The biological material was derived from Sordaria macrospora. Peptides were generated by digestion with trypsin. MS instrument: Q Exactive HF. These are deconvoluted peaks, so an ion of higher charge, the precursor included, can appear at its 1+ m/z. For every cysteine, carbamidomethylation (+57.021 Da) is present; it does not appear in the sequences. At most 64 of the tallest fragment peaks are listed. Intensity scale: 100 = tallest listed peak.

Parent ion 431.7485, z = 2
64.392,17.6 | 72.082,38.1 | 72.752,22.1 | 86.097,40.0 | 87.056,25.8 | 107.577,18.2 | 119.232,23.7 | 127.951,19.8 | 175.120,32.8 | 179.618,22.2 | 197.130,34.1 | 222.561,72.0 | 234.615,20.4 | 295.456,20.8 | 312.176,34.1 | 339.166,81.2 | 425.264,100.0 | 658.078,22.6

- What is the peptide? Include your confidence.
  (-17.03)-QLNVIHR
Conf.: secure, 98%

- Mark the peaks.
  175.120 y_1; 312.176 y_2; 425.264 y_3; 339.166 b_3; 197.130 a_2; 72.082 V immonium; 86.097 L/I immonium; 87.056 N immonium

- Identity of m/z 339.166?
  Ion b_3 is the peak at m/z 339.166: the first 3 residues (QLN), charge 1+.

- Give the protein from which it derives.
  Ribosomal protein L15 (SMACR_02458, A0A8S8ZS62), residues 32 to 38.

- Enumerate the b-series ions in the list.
  b3.

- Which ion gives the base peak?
  The ion y_3 gives the peak at m/z 425.264; it corresponds to the last 3 residues (IHR), charge 1+.